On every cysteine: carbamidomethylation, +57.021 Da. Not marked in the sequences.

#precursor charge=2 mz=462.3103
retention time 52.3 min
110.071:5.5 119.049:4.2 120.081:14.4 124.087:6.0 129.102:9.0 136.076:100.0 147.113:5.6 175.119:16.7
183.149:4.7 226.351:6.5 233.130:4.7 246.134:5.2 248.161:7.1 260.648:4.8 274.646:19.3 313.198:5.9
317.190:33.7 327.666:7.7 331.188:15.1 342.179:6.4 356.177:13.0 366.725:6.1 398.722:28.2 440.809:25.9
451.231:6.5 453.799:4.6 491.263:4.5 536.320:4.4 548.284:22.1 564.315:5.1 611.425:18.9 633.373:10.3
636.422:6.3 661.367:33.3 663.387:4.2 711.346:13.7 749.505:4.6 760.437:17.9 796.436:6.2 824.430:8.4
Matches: not identified
Observed mass: 922.606 Da

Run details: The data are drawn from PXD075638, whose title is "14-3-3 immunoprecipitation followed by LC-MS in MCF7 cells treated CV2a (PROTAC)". Sample organism: Homo sapiens. The digesting enzyme was trypsin. The instrument was Orbitrap Exploris 480, and the fragmentation method was HCD.